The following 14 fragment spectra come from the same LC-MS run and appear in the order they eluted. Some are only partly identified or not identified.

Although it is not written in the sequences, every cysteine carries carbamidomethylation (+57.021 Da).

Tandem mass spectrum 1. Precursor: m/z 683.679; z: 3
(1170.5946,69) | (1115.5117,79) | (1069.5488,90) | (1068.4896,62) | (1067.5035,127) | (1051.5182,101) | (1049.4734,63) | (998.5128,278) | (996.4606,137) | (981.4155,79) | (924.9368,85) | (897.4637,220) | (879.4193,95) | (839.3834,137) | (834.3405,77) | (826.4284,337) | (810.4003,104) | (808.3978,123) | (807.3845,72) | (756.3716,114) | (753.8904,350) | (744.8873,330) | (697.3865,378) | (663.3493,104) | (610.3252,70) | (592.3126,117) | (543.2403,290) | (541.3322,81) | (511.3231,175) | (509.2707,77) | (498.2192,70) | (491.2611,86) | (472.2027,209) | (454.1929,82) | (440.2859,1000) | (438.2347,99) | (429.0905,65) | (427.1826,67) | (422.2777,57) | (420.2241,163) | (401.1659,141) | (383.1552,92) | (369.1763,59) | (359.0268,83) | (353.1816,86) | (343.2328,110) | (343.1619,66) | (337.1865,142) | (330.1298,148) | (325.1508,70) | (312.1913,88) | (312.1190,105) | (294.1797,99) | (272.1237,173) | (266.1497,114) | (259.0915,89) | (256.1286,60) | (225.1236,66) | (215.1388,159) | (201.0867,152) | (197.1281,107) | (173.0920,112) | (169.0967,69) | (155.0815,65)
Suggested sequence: AAEEAAPPAAAATAEP[Oxidation]AEAPVK (30%)
Neutral mass: 2048.015 Da
Peak identities: 343.2328 y3; 1170.5946 y12; 753.8904 y16^2; 272.1237 b3; 401.1659 b4; 472.2027 b5; 543.2403 b6; 879.4193 b10; 744.8873 y16-H2O^2; 383.1552 b4-H2O; 454.1929 b5-H2O; 266.1497 internal APP; 312.1190 internal AEE-H2O; 330.1298 internal AEE; 337.1865 internal AAPP; 369.1763 internal EAAP

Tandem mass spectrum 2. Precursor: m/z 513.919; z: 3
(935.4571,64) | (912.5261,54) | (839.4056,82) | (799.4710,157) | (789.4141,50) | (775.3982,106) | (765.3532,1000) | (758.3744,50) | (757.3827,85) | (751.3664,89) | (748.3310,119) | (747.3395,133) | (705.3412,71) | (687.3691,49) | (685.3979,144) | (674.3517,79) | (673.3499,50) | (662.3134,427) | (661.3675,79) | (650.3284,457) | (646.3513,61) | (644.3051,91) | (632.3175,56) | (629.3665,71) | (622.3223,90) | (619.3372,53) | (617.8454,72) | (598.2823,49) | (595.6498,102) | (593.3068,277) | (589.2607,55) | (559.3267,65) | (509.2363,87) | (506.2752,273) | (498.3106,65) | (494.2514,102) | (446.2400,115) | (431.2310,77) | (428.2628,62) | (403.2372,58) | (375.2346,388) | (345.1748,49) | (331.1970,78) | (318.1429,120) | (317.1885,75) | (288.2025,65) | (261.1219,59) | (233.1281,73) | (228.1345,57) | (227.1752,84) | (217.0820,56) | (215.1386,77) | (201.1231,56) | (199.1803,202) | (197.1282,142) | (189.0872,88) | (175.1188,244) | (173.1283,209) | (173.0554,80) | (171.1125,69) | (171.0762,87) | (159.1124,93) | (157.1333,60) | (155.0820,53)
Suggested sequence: TDKPYGIN[Deamidated]GSMSLR (99%)
Modifications: deamidation on N8; Bond coverage: 11 of 13; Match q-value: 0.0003; Neutral mass: 1538.735 Da
Peak identities: 175.1188 y1; 288.2025 y2; 375.2346 y3; 506.2752 y4; 593.3068 y5; 650.3284 y6; 765.3532 y7; 935.4571 y9; 217.0820 b2; 345.1748 b3; 662.3134 b6; 775.3982 b7; 632.3175 y6-H2O; 747.3395 y7-H2O; 748.3310 y7-NH3; 644.3051 b6-H2O; 757.3827 b7-H2O; 758.3744 b7-NH3; 189.0872 a2; 171.1125 internal GI; 173.0554 internal N[Deamidated]G; 173.1283 internal SL-CO; 201.1231 internal SL; 233.1281 internal PY-CO; 261.1219 internal PY; 318.1429 internal PYG; 431.2310 internal PYGI; 446.2400 internal KPYG

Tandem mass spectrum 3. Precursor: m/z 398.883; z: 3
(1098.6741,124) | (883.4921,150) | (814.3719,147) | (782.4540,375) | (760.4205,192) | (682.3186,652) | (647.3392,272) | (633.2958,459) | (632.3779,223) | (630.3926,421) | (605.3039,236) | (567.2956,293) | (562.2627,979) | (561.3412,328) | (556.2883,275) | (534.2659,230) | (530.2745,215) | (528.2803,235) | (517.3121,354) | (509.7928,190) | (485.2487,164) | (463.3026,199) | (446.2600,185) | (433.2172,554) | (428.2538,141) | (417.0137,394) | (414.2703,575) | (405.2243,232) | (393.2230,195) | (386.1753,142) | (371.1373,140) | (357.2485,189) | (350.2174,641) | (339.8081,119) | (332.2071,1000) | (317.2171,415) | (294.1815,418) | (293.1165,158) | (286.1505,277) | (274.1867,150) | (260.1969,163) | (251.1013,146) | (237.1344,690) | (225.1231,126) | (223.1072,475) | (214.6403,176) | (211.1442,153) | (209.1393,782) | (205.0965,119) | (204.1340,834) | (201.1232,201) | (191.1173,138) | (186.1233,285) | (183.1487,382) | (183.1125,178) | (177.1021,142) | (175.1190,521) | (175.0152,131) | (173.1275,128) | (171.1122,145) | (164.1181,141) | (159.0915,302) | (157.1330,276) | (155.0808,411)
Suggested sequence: REFEAFGPIK via the M+1 peak (99%)
Modifications: none; Bond coverage: 7 of 9; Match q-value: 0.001; Neutral mass: 1193.627 Da (M+1 peak)
Peak identities: 260.1969 y2; 357.2485 y3; 414.2703 y4; 561.3412 y5; 632.3779 y6; 286.1505 b2; 433.2172 b3; 562.2627 b4; 633.2958 b5; 405.2243 a3; 534.2659 a4; 605.3039 a5

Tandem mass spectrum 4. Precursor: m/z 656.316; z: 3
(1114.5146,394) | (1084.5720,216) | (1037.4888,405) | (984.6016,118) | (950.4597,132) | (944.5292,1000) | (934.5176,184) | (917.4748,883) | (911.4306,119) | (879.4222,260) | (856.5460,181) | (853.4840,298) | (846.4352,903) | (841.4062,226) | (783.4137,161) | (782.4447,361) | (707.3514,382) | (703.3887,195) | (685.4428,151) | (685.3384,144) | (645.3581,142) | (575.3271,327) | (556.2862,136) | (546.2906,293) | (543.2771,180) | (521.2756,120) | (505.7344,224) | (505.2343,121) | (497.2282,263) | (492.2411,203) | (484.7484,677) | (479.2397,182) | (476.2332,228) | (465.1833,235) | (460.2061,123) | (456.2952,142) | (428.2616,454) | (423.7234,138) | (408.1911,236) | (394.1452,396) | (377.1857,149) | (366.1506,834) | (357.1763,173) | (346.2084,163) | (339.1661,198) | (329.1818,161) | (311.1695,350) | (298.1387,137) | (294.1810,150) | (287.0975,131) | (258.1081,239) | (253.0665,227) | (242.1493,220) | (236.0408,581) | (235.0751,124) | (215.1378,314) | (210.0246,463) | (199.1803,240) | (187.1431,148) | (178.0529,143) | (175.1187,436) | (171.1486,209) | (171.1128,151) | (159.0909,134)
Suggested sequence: EGAVVSASDISASM[Oxidation]VAEAQK via the M+1 peak (90%)
Modifications: oxidation on M14; Bond coverage: 9 of 19; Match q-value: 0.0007; Neutral mass: 1965.926 Da (M+1 peak)
Peak identities: 346.2084 y3; 546.2906 y5; 645.3581 y6; 879.4222 y8; 950.4597 y9; 1037.4888 y10; 258.1081 b3; 357.1763 b4; 543.2771 b6; 329.1818 y3-NH3; 339.1661 b4-H2O

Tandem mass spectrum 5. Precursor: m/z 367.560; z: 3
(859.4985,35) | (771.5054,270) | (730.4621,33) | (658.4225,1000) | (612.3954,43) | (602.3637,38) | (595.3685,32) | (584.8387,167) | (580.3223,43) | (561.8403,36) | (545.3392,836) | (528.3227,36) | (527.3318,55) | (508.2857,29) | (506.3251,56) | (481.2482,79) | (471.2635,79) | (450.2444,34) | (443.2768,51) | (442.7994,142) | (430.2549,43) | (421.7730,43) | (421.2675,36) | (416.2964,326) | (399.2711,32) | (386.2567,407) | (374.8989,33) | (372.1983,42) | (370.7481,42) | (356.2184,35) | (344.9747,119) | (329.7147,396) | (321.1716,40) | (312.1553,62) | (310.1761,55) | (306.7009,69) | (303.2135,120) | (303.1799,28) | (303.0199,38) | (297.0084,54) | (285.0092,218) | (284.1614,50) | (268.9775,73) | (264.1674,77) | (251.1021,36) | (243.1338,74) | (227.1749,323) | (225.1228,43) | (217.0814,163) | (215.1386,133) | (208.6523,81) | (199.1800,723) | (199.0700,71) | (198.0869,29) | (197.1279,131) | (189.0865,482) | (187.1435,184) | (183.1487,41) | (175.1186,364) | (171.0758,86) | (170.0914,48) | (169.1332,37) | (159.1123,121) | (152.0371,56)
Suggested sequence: ESLILELRK (75%)
Neutral mass: 1099.658 Da
Peak identities: 303.2135 y2; 416.2964 y3; 208.6523 y3^2; 545.3392 y4; 658.4225 y5; 329.7147 y5^2; 771.5054 y6; 386.2567 y6^2; 442.7994 y7^2; 217.0814 b2; 399.2711 y3-NH3; 527.3318 y4-H2O; 264.1674 y4-H2O^2; 199.0700 b2-H2O; 312.1553 b3-H2O; 189.0865 a2; 199.1800 internal LI-CO; 215.1386 internal LE-CO; 225.1228 internal LE-H2O; 227.1749 internal LI; 243.1338 internal LE; 356.2184 internal ILE

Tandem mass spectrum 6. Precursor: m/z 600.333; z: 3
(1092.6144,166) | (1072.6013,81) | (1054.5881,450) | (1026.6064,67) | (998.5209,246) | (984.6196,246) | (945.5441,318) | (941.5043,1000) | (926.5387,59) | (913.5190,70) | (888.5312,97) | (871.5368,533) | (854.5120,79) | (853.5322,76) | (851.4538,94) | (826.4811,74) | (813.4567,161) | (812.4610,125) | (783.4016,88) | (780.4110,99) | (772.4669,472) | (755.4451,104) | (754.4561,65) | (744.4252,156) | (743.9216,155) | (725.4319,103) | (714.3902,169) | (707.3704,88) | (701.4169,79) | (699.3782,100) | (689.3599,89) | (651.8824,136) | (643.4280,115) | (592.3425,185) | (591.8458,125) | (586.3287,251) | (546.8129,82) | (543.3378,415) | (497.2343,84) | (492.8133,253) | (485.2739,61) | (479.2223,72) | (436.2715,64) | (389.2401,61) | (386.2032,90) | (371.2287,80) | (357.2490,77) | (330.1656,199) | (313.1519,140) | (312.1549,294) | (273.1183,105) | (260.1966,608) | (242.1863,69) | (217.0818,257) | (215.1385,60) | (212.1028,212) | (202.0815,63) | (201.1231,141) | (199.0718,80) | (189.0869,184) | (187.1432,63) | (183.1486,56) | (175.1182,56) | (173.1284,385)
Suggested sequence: PNTPSPIFGGSTGGLLRK (90%)
Modifications: none; Bond coverage: 8 of 17; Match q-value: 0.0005; Neutral mass: 1797.977 Da
Peak identities: 643.4280 y6; 888.5312 y9; 945.5441 y10; 1092.6144 y11; 546.8129 y11^2; 651.8824 y13^2; 743.9216 y15^2; 851.4538 y17^2; 212.1028 b2; 313.1519 b3; 497.2343 b5; 707.3704 b7; 479.2223 b5-H2O; 689.3599 b7-H2O; 744.4252 y15^2+i

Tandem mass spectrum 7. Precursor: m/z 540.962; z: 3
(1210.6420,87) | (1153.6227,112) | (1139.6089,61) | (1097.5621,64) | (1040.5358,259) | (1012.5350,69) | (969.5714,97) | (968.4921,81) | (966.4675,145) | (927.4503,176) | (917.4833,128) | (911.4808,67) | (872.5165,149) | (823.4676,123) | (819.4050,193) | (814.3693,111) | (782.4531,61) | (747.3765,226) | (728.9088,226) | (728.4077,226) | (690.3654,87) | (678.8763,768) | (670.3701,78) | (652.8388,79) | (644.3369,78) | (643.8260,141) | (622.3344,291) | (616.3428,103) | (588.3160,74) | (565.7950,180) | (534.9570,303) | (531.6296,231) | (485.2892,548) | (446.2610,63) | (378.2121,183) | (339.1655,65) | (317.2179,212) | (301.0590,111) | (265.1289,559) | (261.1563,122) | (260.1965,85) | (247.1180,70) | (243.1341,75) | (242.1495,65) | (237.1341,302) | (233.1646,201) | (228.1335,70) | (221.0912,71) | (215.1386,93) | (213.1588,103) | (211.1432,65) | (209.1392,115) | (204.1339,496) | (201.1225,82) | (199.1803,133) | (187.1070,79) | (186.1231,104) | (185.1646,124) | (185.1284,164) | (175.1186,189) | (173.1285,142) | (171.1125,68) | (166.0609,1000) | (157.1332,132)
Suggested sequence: [Formyl]-HVLLAVRNDEELGK (90%)
Modifications: formylation on the N-terminus; Bond coverage: 7 of 13; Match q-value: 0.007; Neutral mass: 1619.864 Da
Peak identities: 204.1339 y2; 317.2179 y3; 446.2610 y4; 565.7950 y10^2; 622.3344 y11^2; 678.8763 y12^2; 728.4077 y13^2; 166.0609 b1; 265.1289 b2; 378.2121 b3; 588.3160 b10^2; 652.8388 b11^2; 186.1231 y2-H2O; 187.1070 y2-NH3; 670.3701 y12-NH3^2; 247.1180 b2-H2O; 643.8260 b11-H2O^2; 237.1341 a2; 534.9570 precursor-H2O^3; 157.1332 internal LA-CO; 171.1125 internal AV; 185.1284 internal LA; 185.1646 internal VL-CO; 213.1588 internal VL; 215.1386 internal EL-CO; 243.1341 internal EL; 728.9088 y13^2+i

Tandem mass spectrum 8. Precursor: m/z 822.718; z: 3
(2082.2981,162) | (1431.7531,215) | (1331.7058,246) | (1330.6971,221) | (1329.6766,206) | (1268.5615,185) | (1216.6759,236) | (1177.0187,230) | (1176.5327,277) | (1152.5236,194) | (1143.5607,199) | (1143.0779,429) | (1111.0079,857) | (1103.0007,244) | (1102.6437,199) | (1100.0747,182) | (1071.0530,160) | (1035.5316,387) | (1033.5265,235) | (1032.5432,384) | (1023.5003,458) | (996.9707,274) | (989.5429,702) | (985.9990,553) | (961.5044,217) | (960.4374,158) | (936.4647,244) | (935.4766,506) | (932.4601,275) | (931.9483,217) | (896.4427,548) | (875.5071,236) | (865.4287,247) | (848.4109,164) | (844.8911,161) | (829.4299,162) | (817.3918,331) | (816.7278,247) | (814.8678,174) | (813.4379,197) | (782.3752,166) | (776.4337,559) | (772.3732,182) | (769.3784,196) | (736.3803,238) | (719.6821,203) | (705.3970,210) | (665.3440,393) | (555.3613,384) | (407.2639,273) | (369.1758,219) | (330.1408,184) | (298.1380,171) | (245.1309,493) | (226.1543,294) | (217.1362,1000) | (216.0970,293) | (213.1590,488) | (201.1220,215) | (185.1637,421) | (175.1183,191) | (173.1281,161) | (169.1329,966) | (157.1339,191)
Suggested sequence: IMNDEAPKGELDESAEDDVFLK via the M+1 peak (90%)
Modifications: none; Bond coverage: 10 of 21; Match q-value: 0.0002; Neutral mass: 2465.132 Da (M+1 peak)
Peak identities: 407.2639 y3; 736.3803 y6; 865.4287 y7; 936.4647 y8; 1023.5003 y9; 1152.5236 y10; 896.4427 y16^2; 931.9483 y17^2; 1111.0079 y20^2; 1176.5327 y21^2; 245.1309 b2; 848.4109 y7-NH3; 217.1362 a2; 298.1380 internal EAP

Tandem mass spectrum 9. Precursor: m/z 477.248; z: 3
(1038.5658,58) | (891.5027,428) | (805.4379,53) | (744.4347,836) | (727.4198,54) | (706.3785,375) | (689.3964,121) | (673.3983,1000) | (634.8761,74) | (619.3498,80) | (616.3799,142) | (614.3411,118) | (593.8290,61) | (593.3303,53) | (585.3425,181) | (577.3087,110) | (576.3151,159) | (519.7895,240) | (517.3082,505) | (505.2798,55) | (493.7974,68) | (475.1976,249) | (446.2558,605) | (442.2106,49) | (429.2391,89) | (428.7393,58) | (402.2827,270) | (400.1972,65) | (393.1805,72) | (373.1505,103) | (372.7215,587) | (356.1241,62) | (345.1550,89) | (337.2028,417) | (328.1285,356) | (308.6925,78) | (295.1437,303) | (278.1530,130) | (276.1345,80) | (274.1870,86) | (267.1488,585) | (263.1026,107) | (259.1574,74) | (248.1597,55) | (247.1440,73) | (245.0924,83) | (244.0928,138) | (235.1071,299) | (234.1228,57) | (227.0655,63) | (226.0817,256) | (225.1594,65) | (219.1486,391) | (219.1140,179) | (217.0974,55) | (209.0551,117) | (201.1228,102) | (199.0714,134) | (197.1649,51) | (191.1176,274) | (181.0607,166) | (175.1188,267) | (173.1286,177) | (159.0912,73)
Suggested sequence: ENFFFAGVDKVR via the M+1 peak (99%)
Modifications: none; Bond coverage: 10 of 11; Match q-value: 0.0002; Neutral mass: 1428.722 Da (M+1 peak)
Peak identities: 175.1188 y1; 274.1870 y2; 402.2827 y3; 517.3082 y4; 259.1574 y4^2; 616.3799 y5; 308.6925 y5^2; 673.3983 y6; 337.2028 y6^2; 744.4347 y7; 372.7215 y7^2; 891.5027 y8; 446.2558 y8^2; 1038.5658 y9; 519.7895 y9^2; 244.0928 b2; 226.0817 b2-H2O; 227.0655 b2-NH3; 373.1505 b3-H2O; 191.1176 internal FA-CO; 219.1140 internal FA; 267.1488 internal FF-CO; 276.1345 internal FAG; 295.1437 internal FF; 442.2106 internal FFF

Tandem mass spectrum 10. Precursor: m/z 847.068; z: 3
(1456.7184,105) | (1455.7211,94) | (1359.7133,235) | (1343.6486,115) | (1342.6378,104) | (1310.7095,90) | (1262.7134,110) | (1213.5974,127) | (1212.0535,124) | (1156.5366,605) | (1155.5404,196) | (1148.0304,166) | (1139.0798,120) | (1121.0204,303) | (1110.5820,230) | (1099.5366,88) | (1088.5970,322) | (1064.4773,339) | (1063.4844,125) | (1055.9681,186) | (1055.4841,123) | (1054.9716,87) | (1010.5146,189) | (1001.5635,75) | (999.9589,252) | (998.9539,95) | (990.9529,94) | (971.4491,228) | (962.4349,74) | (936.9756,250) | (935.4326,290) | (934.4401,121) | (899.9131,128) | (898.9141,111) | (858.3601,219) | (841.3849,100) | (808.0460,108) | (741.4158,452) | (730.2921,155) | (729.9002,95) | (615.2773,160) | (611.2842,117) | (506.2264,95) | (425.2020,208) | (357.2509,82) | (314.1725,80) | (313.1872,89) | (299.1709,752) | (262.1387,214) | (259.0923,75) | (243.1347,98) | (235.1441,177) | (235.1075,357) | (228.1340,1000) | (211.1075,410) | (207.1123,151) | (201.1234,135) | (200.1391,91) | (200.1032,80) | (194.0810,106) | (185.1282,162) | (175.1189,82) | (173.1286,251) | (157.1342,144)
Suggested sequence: VQALEEANNDLENKIQDW[Trp->Kynurenin]YDK (90%)
Modifications: oxidation to kynurenine on W18; Bond coverage: 15 of 20; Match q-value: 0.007; Neutral mass: 2538.182 Da
Peak identities: 262.1387 y2; 425.2020 y3; 615.2773 y4; 858.3601 y6; 971.4491 y7; 1099.5366 y8; 1213.5974 y9; 1342.6378 y10; 1455.7211 y11; 899.9131 y14^2; 935.4326 y15^2; 999.9589 y16^2; 1064.4773 y17^2; 1121.0204 y18^2; 1156.5366 y19^2; 228.1340 b2; 299.1709 b3; 990.9529 y16-H2O^2; 1055.4841 y17-H2O^2; 1055.9681 y17-NH3^2; 1148.0304 y19-NH3^2; 1212.0535 y20-NH3^2; 211.1075 b2-NH3; 200.1391 a2; 841.3849 precursor-NH3^3; 157.1342 internal AL-CO; 185.1282 internal AL; 200.1032 internal QA; 243.1347 internal LE; 259.0923 internal EE; 313.1872 internal QAL; 314.1725 internal ALE; 1343.6486 y10+i; 1456.7184 y11+i

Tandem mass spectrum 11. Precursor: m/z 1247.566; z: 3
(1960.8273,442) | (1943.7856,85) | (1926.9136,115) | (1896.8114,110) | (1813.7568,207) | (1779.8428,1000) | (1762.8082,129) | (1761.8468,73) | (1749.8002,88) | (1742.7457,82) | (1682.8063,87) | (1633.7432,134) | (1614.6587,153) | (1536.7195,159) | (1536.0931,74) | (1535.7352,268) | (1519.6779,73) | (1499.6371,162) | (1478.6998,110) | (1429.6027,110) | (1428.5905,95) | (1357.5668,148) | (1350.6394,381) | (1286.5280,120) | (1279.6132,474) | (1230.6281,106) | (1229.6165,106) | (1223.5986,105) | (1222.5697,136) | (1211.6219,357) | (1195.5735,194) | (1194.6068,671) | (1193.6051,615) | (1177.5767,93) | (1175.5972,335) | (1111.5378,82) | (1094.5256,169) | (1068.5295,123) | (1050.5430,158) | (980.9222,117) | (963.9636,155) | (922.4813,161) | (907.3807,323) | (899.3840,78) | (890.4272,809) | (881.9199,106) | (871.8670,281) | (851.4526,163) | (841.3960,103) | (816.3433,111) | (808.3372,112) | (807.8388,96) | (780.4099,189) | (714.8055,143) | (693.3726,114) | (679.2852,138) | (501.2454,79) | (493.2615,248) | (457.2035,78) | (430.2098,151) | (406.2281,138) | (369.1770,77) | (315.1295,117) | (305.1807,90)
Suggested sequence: APEAAWNHDM[Oxidation]FAAADQAFPFGQAGGDQAASSISTGTK via the M+1 peak (85%) / APEAAW[Oxidation]NHDMFAAADQAFPFGQAGGDQAASSISTGTK via the M+1 peak (15%)
Same sequence; the site is what is uncertain.
Modifications: oxidation on M10; Bond coverage: 23 of 36; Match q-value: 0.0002; Neutral mass: 3739.676 Da (M+1 peak)
Peak identities (first sequence): 305.1807 y3; 406.2281 y4; 493.2615 y5; 693.3726 y7; 780.4099 y8; 851.4526 y9; 922.4813 y10; 1050.5430 y11; 1222.5697 y13; 1279.6132 y14; 1350.6394 y15; 1478.6998 y16; 1535.7352 y17; 1682.8063 y18; 1779.8428 y19; 890.4272 y19^2; 1926.9136 y20; 963.9636 y20^2; 369.1770 b4; 1286.5280 b11; 1357.5668 b12; 679.2852 b12^2; 1428.5905 b13; 714.8055 b13^2; 1499.6371 b14; 1614.6587 b15; 807.8388 b15^2; 1742.7457 b16; 871.8670 b16^2; 1813.7568 b17; 907.3807 b17^2; 1960.8273 b18; 980.9222 b18^2; 1761.8468 y19-H2O; 1762.8082 y19-NH3; 881.9199 y19-NH3^2; 1943.7856 b18-NH3; 315.1295 internal ADQ; 430.2098 internal PFGQ; 501.2454 internal PFGQA; 808.3372 b15^2+i; 1429.6027 b13+i

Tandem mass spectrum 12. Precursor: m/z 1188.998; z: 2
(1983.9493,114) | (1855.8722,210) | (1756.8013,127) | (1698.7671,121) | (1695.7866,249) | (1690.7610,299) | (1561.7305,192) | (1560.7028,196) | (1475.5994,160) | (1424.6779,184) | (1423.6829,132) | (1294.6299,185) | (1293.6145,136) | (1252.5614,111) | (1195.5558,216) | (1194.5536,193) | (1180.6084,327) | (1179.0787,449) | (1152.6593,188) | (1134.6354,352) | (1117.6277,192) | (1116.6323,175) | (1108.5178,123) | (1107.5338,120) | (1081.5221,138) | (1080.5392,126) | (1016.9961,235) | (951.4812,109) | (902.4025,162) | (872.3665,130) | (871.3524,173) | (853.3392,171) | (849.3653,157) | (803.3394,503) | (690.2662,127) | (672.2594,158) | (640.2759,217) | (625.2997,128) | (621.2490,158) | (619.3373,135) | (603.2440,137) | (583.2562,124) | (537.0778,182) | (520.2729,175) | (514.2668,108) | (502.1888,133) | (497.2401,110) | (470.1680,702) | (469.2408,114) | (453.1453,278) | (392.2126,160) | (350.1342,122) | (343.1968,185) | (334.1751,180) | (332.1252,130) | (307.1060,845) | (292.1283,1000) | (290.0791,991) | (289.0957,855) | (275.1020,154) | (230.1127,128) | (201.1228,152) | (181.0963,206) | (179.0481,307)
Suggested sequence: DSFSTTSYGDATNQVYGLYQC (90%)
Modifications: only the fixed ones; Bond coverage: 8 of 20; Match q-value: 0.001; Neutral mass: 2375.981 Da
Peak identities: 179.0481 y1; 307.1060 y2; 470.1680 y3; 583.2562 y4; 640.2759 y5; 803.3394 y6; 902.4025 y7; 350.1342 b3; 1475.5994 b14; 289.0957 y2-H2O; 290.0791 y2-NH3; 453.1453 y3-NH3; 332.1252 b3-H2O; 621.2490 b6-H2O; 871.3524 b8-H2O; 334.1751 internal YGL; 497.2401 internal YGLY

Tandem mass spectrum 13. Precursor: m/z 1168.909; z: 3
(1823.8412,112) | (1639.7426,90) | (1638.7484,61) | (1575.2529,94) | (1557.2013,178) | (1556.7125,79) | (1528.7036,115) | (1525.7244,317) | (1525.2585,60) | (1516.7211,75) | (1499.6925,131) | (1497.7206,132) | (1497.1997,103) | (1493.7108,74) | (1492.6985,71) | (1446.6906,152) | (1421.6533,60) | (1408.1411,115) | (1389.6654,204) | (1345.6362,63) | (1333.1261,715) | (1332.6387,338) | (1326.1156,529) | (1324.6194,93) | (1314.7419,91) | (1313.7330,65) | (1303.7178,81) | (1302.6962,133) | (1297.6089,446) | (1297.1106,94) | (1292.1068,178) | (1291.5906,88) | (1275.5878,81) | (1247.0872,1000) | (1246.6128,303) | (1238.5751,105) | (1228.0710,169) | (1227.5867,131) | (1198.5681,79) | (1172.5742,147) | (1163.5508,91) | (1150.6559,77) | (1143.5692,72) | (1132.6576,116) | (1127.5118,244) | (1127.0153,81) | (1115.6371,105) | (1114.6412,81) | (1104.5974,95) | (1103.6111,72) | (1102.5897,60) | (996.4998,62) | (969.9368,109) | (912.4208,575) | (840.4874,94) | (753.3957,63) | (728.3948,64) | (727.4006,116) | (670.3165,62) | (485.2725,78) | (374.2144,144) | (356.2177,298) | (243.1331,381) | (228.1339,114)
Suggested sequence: IEIVGTNIATPAAPAFN[Deamidated]GAFGFGDTNGGPRTDQAR (90%)
Modifications: deamidation on N17; Bond coverage: 15 of 34; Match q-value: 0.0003; Neutral mass: 3503.705 Da
Peak identities: 374.2144 y3; 1172.5742 y11; 1823.8412 y18; 912.4208 y18^2; 969.9368 y19^2; 1127.5118 y22^2; 1198.5681 y24^2; 1247.0872 y25^2; 1297.6089 y26^2; 1333.1261 y27^2; 1389.6654 y28^2; 1446.6906 y29^2; 1497.1997 y30^2; 1525.7244 y31^2; 1575.2529 y32^2; 243.1331 b2; 356.2177 b3; 727.4006 b7; 840.4874 b8; 1238.5751 y25-NH3^2; 1324.6194 y27-NH3^2; 1516.7211 y31-H2O^2; 228.1339 internal NI

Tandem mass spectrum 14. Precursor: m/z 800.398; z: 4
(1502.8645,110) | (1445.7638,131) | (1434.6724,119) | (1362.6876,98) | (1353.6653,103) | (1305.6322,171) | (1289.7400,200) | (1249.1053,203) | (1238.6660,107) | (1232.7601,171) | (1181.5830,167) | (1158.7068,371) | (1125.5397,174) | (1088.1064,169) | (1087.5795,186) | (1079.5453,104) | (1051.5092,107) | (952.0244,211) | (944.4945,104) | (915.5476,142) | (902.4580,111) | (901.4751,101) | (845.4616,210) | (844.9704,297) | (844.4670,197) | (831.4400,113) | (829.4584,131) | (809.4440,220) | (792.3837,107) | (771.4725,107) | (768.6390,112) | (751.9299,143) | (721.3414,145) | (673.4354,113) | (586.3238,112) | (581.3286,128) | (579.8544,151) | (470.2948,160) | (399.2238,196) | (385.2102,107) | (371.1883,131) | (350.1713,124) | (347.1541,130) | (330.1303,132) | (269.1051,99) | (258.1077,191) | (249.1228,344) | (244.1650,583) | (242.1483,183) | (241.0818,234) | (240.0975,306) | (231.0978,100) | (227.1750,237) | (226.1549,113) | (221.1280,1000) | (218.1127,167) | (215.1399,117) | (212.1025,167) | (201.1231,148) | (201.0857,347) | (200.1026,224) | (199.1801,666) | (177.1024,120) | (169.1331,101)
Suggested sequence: TFTEEAEALLKEAIQEQM[Oxidation]DRFILQEQA via the M+1 peak (90%)
Modifications: oxidation on M18; Bond coverage: 8 of 26; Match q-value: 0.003; Neutral mass: 3197.563 Da (M+1 peak)
Peak identities: 218.1127 y2; 347.1541 y3; 249.1228 b2; 350.1713 b3; 1362.6876 b12; 902.4580 b16^2; 1249.1053 b21^2; 1305.6322 b22^2; 200.1026 y2-H2O; 201.0857 y2-NH3; 330.1303 y3-NH3; 831.4400 y7-NH3; 1353.6653 b23-NH3^2; 221.1280 a2; 385.2102 internal AEAL

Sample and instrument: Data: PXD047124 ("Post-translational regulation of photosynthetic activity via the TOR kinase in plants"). Sample: Nicotiana benthamiana. The sample: material: leaf. Protease: trypsin. The measurements used Q Exactive as the mass spectrometer and HCD for fragmentation.